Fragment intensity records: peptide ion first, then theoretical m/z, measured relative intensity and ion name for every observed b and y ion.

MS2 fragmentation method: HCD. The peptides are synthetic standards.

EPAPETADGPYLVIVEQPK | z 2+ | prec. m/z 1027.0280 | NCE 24
* 227.103 140 b2
* 244.166 240 y2
* 298.140 120 b3
* 372.224 90 y3
* 395.193 20 b4
* 501.267 180 y4
* 524.235 20 b5
* 600.335 250 y5
* 625.283 30 b6
* 696.320 40 b7
* 713.419 250 y6
* 765.414 20 y14^2+
* 811.347 80 b8
* 812.488 140 y7
* 868.368 20 b9
* 878.462 999 y16^2+
* 913.980 220 y17^2+
* 925.572 60 y8
* 962.507 40 y18^2+
* 1088.635 20 y9
* 1185.688 170 y10
* 1241.568 20 b12
* 1242.709 420 y11
* 1340.637 20 b13
* 1357.736 470 y12
* 1428.773 240 y13
* 1453.721 20 b14
* 1529.821 150 y14
* 1552.789 10 b15
* 1658.864 20 y15
* 1755.916 70 y16
* 1809.891 20 b17
* 1826.953 20 y17

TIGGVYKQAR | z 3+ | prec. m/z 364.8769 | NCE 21
* 215.139 50 b2
* 333.190 40 y5^2+
* 374.215 30 y3
* 382.724 10 y6^2+
* 411.235 30 y7^2+
* 439.746 999 y8^2+
* 496.288 140 y9^2+
* 502.310 40 y4
* 665.373 50 y5

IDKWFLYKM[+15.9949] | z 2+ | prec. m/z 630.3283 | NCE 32
* 166.053 999 y1
* 229.118 120 b2
* 294.148 899 y2
* 357.213 150 b3
* 457.212 699 y3
* 516.273 310 y7^2+
* 543.293 430 b4
* 570.296 360 y4
* 573.786 290 y8^2+
* 690.361 320 b5
* 717.364 599 y5
* 803.445 150 b6
* 903.443 599 y6
* 966.508 140 b7
* 1031.538 170 y7

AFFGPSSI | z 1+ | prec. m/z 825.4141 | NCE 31
* 219.113 110 b2
* 219.134 80 y2
* 306.166 60 y3
* 366.181 50 b3
* 403.219 999 y4
* 423.203 100 b4
* 460.240 819 y5
* 520.255 30 b5
* 607.309 729 y6
* 694.320 120 b7
* 754.377 50 y7

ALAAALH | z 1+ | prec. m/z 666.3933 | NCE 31
* 156.077 999 y1
* 185.128 150 b2
* 256.166 290 b3
* 269.161 629 y2
* 327.203 639 b4
* 340.198 290 y3
* 398.240 849 b5
* 411.235 200 y4
* 482.272 150 y5
* 511.324 140 b6

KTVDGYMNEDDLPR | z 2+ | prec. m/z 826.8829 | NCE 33
* 175.119 200 y1
* 230.150 180 b2
* 272.172 340 y2
* 329.218 100 b3
* 385.256 829 y3
* 444.245 360 b4
* 500.283 480 y4
* 615.310 180 y5
* 664.330 80 b6
* 744.352 140 y6
* 795.371 90 b7
* 858.395 350 y7
* 989.436 569 y8
* 1038.456 30 b9
* 1152.499 240 y9
* 1153.483 130 b10
* 1209.521 999 y10
* 1268.510 130 b11
* 1324.547 759 y11
* 1381.594 40 b12
* 1423.616 500 y12
* 1524.663 450 y13

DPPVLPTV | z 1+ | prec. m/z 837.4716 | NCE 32
* 213.087 200 b2
* 219.134 60 y2
* 310.140 480 b3
* 316.187 450 y3
* 409.208 999 b4
* 429.271 190 y4
* 522.292 989 b5
* 619.345 20 b6
* 625.392 30 y6
* 720.393 10 b7
* 722.445 40 y7

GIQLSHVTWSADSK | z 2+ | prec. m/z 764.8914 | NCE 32
* 147.113 230 y1
* 171.113 310 b2
* 234.145 999 y2
* 299.171 979 b3
* 349.172 230 y3
* 412.255 110 b4
* 420.209 160 y4
* 499.287 90 b5
* 507.241 380 y5
* 515.751 130 y9^2+
* 559.267 170 y10^2+
* 615.809 110 y11^2+
* 636.346 210 b6
* 679.839 180 y12^2+
* 693.320 290 y6
* 735.415 380 b7
* 794.368 689 y7
* 836.462 170 b8
* 893.436 410 y8
* 1022.542 80 b9
* 1030.495 400 y9
* 1109.574 50 b10
* 1117.527 589 y10
* 1180.611 30 b11
* 1230.611 250 y11
* 1295.638 200 b12
* 1358.670 50 y12
* 1382.670 40 b13

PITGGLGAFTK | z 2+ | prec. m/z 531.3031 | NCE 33
* 147.113 100 y1
* 211.144 410 b2
* 248.160 80 y2
* 312.192 90 b3
* 369.213 20 b4
* 395.229 100 y3
* 426.235 20 b5
* 466.266 40 y4
* 523.287 100 y5
* 636.372 30 y6
* 667.377 20 b8
* 693.393 80 y7
* 750.414 230 y8
* 851.462 999 y9
* 964.546 160 y10

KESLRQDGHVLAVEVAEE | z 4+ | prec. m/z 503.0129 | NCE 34
* 148.060 999 y1
* 173.092 60 b3^2+
* 277.103 70 y2
* 384.204 40 b10^3+
* 421.898 120 b11^3+
* 445.577 350 b12^3+
* 478.600 80 b13^3+
* 521.614 190 b14^3+
* 526.268 180 b9^2+
* 548.288 10 y10^2+
* 575.802 280 b10^2+
* 576.798 50 y11^2+
* 632.344 290 b11^2+
* 667.862 629 b12^2+
* 717.397 340 b13^2+
* 781.918 659 b14^2+
* 831.452 120 b15^2+
* 857.448 30 b7
* 866.971 20 b16^2+
* 1051.528 20 b9
* 1150.596 10 b10

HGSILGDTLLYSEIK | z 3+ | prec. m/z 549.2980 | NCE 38
* 147.113 629 y1
* 195.088 519 b2
* 254.648 50 b5^2+
* 260.197 809 y2
* 282.120 519 b3
* 283.158 20 b6^2+
* 389.239 130 y3
* 391.196 80 b8^2+
* 395.204 999 b4
* 476.271 599 y4
* 508.288 569 b5
* 565.309 290 b6
* 639.335 839 y5
* 680.336 569 b7
* 752.419 549 y6
* 781.384 350 b8
* 865.503 90 y7
* 894.468 110 b9
* 966.551 10 y8
* 1007.552 30 b10